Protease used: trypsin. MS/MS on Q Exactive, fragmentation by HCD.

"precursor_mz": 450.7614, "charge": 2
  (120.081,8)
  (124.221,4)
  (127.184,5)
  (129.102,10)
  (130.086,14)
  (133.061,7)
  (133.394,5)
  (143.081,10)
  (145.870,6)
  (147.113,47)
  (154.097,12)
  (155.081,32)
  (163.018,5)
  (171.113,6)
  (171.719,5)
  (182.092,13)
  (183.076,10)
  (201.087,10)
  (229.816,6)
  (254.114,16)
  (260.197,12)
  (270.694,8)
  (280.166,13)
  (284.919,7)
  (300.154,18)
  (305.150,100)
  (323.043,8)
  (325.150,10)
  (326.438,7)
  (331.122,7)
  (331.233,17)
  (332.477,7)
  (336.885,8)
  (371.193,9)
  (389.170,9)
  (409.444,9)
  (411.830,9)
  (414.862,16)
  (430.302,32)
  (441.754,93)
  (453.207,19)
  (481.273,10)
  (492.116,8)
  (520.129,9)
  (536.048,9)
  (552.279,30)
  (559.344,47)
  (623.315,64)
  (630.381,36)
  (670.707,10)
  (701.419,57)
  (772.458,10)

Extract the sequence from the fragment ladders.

Neutral mass 899.508 Da (precursor m/z 450.7614, 2+).

y-ion series, C-terminus onward, starting at 19.018 (water plus a proton):
y1 147.113: +128.095 = K
y2 260.197: +113.084 = L/I
y3 331.233: +71.036 = A
y4 430.302: +99.069 = V
y5 559.344: +129.042 = E
y6 630.381: +71.037 = A
y7 701.419: +71.038 = A
y8 772.458: +71.039 = A
Going from the last y ion to the whole peptide (MH+): 128.06 = Q

matched_peptide = QAAAEVAIK; calculated_mass = 899.508 Da. The steps do not tell L from I, so the letters chosen there are not shown by the ladders.

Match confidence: 0.99
Assigned peaks:
129.102  y1-H2O
130.086  y1-NH3
143.081  internal AA
147.113  y1
171.113  internal VA
182.092  b2-H2O
183.076  b2-NH3
201.087  internal AE
254.114  b3-NH3
260.197  y2
300.154  internal AEV
325.150  b4-NH3
331.233  y3
371.193  internal AAEV
430.302  y4
441.754  parent-H2O(2+)
453.207  b5-H2O
552.279  b6-H2O
559.344  y5
623.315  b7-H2O
630.381  y6
701.419  y7
772.458  y8